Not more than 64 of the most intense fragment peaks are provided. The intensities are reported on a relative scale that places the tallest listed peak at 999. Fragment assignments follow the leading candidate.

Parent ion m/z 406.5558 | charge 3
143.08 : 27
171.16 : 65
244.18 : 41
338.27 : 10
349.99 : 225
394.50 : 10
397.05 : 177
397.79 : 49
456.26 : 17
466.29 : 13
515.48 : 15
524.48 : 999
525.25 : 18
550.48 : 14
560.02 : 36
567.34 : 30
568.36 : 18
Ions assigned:
349.99 y9+++
560.02 y10++
171.16 b2+
244.18 y2-H2O+
143.08 a2+
524.48 y9++ or b5+
First choice: VAPQKDLGFDK
Match probability: 90%
Modified residues: none; Formula: C55H88N14O17; Monoisotopic mass: 1216.6452 Da; Intensity explained: 79%; Cleavages seen: 2 of 10; Precursor neutral mass: 1216.646 Da; Residues whose order the peaks leave open: P3-K11

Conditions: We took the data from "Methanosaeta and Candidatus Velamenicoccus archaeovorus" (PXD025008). Sample conditions: run type: fraction series; organism: Methanosaeta and Candidatus Velamenicoccus archaeovorus (enrichment culture); material: cells; medium: methanogenic medium with limonene as carbon source; fraction: gel slice 10. Digestion was done with trypsin. The fragmentation method was CID, and the measurements were made on LTQ Orbitrap Velos. Fragment m/z values are accurate only to about 0.5.